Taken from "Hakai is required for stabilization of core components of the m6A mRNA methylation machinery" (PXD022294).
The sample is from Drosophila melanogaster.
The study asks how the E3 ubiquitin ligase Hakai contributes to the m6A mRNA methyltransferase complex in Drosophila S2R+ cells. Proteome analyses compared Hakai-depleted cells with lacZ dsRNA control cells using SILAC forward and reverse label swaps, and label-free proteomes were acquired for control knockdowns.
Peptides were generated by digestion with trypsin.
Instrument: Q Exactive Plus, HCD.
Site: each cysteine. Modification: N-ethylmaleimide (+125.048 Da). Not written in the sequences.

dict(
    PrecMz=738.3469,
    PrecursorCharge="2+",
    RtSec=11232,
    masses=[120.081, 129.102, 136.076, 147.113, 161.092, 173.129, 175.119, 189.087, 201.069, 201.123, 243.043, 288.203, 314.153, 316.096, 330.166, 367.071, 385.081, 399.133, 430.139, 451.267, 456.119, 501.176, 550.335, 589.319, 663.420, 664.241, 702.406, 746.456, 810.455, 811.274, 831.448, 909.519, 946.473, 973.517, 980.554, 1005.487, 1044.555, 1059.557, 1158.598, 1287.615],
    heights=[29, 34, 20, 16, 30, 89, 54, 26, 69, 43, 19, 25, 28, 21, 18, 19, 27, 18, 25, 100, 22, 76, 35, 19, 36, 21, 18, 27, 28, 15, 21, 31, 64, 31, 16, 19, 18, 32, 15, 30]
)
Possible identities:
  TSCLDELAELEK: 0.99
Mass error: -4.7 ppm
Intensity explained: 24%
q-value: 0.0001
Measured neutral mass: 1474.679 Da
Order taken from the database: T1-S2, A8-E11
Peaks accounted for: 129.102: y1-H2O; 147.113: y1; 161.092: a2; 189.087: b2; 399.133: b3-H2O; 589.319: y5; 702.406: y6; 831.448: y7; 946.473: y8; 1059.557: y9; 1287.615: y10